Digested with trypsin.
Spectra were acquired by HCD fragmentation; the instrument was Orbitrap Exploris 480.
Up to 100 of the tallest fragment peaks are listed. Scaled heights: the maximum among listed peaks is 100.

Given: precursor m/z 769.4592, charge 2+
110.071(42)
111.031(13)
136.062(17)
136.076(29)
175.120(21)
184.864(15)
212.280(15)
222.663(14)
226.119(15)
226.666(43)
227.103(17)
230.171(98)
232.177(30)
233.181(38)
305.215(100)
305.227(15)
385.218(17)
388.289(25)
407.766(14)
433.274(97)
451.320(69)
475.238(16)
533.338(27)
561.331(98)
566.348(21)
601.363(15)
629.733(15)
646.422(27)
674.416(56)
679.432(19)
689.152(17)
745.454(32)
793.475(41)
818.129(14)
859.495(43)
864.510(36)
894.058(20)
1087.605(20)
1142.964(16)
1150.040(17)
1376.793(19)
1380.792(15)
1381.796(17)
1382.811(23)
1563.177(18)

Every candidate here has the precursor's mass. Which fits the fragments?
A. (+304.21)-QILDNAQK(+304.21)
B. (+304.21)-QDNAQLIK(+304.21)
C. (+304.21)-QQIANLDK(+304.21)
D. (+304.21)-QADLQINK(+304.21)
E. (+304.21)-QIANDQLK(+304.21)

Choose C, (+304.21)-QQIANLDK(+304.21).

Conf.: confident
Annotated peaks: 305.215 = whole tag, 433.274 = b1, 451.320 = y1, 533.338 = a2, 561.331 = b2, 566.348 = y2, 646.422 = a3, 674.416 = b3, 679.432 = y3, 745.454 = b4, 793.475 = y4, 859.495 = b5, 864.510 = y5, 1087.605 = b7